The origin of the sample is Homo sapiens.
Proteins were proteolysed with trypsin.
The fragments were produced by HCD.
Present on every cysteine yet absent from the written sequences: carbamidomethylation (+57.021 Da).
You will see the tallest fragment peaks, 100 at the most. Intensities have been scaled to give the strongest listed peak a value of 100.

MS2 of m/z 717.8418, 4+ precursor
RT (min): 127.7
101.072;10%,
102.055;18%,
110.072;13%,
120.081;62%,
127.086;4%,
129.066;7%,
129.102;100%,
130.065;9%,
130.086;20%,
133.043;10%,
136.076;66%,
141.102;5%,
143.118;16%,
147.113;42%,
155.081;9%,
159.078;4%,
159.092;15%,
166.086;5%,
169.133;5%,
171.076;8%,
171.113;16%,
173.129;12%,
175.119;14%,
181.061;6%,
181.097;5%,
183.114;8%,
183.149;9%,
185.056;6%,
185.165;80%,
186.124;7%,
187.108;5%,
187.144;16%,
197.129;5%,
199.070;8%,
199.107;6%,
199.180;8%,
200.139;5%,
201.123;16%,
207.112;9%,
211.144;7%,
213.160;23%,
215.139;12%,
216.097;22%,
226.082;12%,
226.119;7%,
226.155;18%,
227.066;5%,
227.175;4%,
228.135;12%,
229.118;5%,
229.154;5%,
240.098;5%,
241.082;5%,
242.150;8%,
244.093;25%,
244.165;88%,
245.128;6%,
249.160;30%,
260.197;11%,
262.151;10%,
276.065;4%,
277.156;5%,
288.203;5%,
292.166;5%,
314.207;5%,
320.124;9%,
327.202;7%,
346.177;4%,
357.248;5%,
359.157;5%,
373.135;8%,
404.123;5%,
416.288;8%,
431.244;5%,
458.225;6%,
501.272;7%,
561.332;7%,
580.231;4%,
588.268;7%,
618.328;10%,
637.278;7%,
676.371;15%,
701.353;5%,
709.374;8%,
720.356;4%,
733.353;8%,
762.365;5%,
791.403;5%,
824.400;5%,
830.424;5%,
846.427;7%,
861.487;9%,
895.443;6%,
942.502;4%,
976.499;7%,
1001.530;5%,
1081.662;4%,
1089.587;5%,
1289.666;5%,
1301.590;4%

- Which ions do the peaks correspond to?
  147.113	y1 +K
244.165	y2 +P
357.248	y3 +I
561.332	y5 +GF
676.371	y6 +D
861.487	y8 +GK
431.244	y8++
976.499	y9 +N[Deamidated]
1089.587	y10 +L
1289.666	y12 +AE
709.374	y13++ +K
213.160	b2 +VL
327.202	b3 +N
129.102	y1-H2O
130.086	y1-NH3
226.155	y2-H2O
185.165	a2
320.124	internal DGF
373.135	internal NEE
404.123	internal CDQ
101.072	Q immonium
102.055	E immonium
120.081	F immonium
133.043	C(cam) immonium
136.076	Y immonium
159.092	W immonium

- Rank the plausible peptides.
  VLNEECDQNWYKAELN[Deamidated]GKDGFIPK
Chance of being right: 0.99
Not ruled out: -